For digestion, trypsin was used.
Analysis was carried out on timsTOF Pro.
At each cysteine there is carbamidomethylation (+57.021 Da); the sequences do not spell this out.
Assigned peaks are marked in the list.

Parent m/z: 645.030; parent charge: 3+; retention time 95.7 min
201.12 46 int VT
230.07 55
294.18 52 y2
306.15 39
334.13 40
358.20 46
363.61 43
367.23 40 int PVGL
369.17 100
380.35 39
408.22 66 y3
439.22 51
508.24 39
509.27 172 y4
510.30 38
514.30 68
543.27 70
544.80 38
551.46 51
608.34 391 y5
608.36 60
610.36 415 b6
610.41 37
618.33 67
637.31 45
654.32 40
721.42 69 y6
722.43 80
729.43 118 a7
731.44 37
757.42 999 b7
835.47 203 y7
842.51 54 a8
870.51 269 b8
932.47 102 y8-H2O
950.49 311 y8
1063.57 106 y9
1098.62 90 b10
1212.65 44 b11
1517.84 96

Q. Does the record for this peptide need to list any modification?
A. No, nothing to report.

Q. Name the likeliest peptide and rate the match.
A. KDPVGLFLLDNIVTNFK [99%]

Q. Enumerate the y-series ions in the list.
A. y2, y3, y4, y5, y6, y7, y8 and y9.

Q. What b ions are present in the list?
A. b6, b7, b8, b10 and b11.

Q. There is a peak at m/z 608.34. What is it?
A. The signal at m/z 608.34 corresponds to y5, namely the last 5 residues (VTNFK), charge 1+.

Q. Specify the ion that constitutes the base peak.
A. Ion b7 is the peak at m/z 757.42: the first 7 residues (KDPVGLF), charge 1+.